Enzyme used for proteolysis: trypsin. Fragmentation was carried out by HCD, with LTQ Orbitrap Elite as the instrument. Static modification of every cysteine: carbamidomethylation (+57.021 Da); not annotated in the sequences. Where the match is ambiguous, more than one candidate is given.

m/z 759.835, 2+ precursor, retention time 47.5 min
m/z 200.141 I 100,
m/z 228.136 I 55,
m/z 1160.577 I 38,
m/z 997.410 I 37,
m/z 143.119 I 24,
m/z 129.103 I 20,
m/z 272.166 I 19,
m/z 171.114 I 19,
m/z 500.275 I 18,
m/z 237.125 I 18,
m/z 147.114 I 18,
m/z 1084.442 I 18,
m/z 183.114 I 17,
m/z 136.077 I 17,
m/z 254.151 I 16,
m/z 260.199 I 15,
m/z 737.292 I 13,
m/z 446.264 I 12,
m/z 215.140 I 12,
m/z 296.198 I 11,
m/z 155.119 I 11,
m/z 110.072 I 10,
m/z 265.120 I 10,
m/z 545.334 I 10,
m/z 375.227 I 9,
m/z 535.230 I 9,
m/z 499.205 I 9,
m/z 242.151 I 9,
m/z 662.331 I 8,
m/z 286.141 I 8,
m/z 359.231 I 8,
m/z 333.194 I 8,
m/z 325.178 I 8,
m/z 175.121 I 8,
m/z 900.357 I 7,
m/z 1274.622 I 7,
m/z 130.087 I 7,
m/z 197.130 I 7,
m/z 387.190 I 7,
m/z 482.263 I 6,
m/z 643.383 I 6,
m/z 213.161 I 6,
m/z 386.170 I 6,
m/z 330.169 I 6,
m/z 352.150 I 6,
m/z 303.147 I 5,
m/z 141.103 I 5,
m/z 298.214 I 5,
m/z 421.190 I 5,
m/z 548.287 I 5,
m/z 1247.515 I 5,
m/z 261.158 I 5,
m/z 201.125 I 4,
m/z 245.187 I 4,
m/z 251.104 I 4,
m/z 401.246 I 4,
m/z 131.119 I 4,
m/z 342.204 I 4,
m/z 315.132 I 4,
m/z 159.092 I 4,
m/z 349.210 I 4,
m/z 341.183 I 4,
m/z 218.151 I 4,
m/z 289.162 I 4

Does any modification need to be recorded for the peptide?
None to report.

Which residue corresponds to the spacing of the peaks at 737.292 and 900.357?
The gap equals 163.065 and corresponds to tyrosine (Y), which has a residue mass of 163.063.

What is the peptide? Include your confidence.
GITYSPYSDNGGCK
Chance of being right: 0.99

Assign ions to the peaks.
129.103 y1-18, 130.087 y1-17, 136.077 imm. Y, 143.119 a2, 147.114 y1, 171.114 b2, 254.151 b3-18, 352.150 TYS internal, 421.190 y4, 499.205 y9^2, 535.230 y5, 737.292 y7, 900.357 y8, 997.410 y9, 1084.442 y10, 1247.515 y11

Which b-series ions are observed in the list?
b2.

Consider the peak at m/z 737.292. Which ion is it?
The ion y7 gives the peak at m/z 737.292; it corresponds to the last 7 residues (SDNGGCK), charge 1+.

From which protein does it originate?
Cell surface mannoprotein MP65 (MP65, Q59XX2), residues 128 to 141.

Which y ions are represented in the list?
y1, y4, y5, y7, y8, y9, y10 and y11.